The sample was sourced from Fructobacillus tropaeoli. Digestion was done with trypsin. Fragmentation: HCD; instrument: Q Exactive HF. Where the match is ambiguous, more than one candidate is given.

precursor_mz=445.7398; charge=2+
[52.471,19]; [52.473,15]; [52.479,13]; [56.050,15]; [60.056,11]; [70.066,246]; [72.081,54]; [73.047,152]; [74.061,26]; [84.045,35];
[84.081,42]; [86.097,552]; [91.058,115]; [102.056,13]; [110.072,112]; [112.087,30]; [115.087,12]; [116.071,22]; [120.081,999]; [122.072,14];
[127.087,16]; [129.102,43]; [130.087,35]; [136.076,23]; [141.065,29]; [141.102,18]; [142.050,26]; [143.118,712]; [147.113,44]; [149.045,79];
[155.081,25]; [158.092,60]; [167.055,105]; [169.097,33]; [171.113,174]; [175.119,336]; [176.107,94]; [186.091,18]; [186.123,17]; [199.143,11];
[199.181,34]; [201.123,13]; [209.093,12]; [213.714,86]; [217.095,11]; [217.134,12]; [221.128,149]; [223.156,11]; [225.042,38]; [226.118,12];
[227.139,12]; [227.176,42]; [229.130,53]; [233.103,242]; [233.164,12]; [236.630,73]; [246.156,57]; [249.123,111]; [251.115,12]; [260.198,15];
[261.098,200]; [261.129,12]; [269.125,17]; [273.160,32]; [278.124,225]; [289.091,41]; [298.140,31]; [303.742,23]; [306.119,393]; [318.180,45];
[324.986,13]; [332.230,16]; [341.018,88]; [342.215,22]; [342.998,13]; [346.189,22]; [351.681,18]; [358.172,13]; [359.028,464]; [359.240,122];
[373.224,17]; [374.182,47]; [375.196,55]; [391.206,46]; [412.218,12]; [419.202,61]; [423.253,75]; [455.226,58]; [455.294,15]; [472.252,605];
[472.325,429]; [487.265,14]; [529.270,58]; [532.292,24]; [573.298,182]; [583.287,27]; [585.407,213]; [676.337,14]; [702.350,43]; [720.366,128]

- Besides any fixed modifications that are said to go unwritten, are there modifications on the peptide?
  No modifications to list.

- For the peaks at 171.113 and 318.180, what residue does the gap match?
  The step is 147.067; phenylalanine (F) has residue mass 147.068 and matches it.

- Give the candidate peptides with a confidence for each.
  1) GLFTPAER	confident

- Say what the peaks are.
  imm(F) = 120.081, a2 = 143.118, y4 = 472.252, imm(L/I) = 86.097, y1 = 175.119, imm(P) = 70.066, y5 = 573.298, b2 = 171.113, internal-FT-CO = 221.128, y6 = 720.366, internal-FT = 249.123, y4(2+) = 236.630, y1-NH3 = 158.092, y4-NH3 = 455.226, y3 = 375.196, b3 = 318.180, y6-H2O = 702.350, imm(E-H2O) = 84.045, internal-PA = 169.097, internal-PAE = 298.140, imm(R-NH3) = 112.087, imm(T) = 74.061, internal-PA-CO = 141.102, y6-H2O(2+) = 351.681, y3-NH3 = 358.172, imm(E) = 102.056

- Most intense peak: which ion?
  m/z 120.081 is assigned as imm(F), that is, the immonium ion of phenylalanine.